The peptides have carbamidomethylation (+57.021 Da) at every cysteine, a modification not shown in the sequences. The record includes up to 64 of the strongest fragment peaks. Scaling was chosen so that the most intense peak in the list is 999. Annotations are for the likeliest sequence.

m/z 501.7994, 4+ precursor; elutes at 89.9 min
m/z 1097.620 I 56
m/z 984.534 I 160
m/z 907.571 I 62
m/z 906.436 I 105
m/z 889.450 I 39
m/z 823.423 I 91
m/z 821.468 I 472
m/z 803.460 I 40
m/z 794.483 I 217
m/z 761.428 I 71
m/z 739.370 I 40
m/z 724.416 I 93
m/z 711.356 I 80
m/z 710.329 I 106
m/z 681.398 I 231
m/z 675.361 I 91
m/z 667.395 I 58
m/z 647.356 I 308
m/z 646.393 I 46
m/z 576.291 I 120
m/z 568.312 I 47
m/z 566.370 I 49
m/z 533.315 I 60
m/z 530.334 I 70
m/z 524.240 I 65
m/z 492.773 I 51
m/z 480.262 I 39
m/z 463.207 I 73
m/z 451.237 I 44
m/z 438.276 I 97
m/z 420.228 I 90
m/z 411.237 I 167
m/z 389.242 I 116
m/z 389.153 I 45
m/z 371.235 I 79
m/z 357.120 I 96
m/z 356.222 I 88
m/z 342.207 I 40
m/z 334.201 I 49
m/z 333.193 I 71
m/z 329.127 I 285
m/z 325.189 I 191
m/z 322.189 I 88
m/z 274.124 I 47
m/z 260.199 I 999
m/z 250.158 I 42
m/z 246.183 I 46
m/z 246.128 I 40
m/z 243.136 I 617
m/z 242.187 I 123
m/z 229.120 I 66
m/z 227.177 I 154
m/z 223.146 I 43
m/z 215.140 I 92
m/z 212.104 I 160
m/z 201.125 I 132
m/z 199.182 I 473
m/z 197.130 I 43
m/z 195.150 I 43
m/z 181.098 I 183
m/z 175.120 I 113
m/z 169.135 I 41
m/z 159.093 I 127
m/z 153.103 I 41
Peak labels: 246.183 y2 +VK | 530.334 y5 +GNI | 667.395 y6 +H | 334.201 y6 2+ | 724.416 y7 +G | 821.468 y8 +P | 411.237 y8 2+ | 984.534 y9 +Y | 492.773 y9 2+ | 1097.620 y10 +I | 227.177 b2 +IL | 342.207 b3 +D | 794.483 b7 | 907.571 b8 +I | 199.182 a2 | 325.189 int PNI | 438.276 int PNII | 463.207 int PGHGN | 576.291 int PGHGNI
Proposed peptide: ILDLKPNIIYPGHGNIVK, 0.99
Modified residues: none
Formula: C94H154N24O24
Monoisotopic mass: 2003.1568 Da
Intensity explained: 33%
Observed mass: 2003.168 Da
Order not shown by the fragments: L4-N7, G14-I16, V17-K18

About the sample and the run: The specimen is from Bombyx mori. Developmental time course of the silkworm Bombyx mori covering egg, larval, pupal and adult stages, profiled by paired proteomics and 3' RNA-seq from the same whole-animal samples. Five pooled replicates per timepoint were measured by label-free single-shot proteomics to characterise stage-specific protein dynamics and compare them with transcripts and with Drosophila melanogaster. The sample: material: whole animal; time: egg, freshly laid (white); stage: egg. Proteolysis: trypsin. Tandem mass spectra were obtained on Orbitrap Exploris 480 by means of HCD fragmentation.